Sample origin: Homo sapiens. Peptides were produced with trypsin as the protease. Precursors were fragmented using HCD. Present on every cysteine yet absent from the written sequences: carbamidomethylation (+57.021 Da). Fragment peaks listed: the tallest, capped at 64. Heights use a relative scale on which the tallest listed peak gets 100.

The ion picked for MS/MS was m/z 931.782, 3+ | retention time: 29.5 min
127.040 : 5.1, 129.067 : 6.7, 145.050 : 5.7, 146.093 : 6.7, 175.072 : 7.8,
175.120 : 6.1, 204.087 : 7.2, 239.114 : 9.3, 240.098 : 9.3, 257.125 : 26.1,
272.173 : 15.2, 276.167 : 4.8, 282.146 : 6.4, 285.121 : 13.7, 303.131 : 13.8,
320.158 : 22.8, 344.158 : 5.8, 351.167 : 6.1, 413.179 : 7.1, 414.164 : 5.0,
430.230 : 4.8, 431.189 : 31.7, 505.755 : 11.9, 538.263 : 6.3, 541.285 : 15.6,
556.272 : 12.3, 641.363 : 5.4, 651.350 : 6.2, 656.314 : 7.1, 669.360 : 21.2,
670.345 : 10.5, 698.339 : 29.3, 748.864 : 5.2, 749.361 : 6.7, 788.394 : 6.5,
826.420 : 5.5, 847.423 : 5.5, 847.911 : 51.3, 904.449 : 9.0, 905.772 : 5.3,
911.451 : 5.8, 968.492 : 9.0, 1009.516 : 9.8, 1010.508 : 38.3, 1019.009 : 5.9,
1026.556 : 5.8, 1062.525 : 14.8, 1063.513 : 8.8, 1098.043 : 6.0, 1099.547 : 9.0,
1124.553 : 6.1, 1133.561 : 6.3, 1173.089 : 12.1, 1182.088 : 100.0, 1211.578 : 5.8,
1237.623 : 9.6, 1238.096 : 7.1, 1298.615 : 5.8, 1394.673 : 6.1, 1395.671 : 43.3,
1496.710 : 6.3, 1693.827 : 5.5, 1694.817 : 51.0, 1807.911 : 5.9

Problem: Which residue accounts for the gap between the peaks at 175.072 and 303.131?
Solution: Here the gap is 128.059, a match for glutamine (Q) with its residue mass of 128.059.

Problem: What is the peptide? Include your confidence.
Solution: SSQQPAASTQLPTTPSSNPSGLN[Deamidated]QHTR - 98%

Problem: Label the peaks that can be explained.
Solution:
175.072,b2
175.120,y1
239.114,int HT
257.125,int QQ
276.167,y2
285.121,b3-H2O
303.131,b3
344.158,int SQQ
413.179,b4-H2O
414.164,b4-NH3
430.230,int STQL
431.189,b4
505.755,y9(2+)
541.285,y4
556.272,int PAASTQ
656.314,y5
698.339,y13(2+)
748.864,y14(2+)
749.361,y14(2+)+i
826.420,y7
847.911,y16(2+)
904.449,y17(2+)
968.492,y18(2+)
1010.508,y9
1019.009,y19(2+)
1062.525,y20(2+)
1098.043,y21(2+)
1099.547,b11
1124.553,y10
1133.561,y22(2+)
1173.089,y23-H2O(2+)
1182.088,y23(2+)
1211.578,y11
1298.615,y12
1395.671,y13
1496.710,y14
1694.817,y16
1807.911,y17

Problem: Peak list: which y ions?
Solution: y1, y2, y4, y5, y7, y9, y10, y11, y12, y13, y14, y16, y17, y18, y19, y20, y21, y22 and y23.

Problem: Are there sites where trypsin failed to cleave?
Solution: It has none.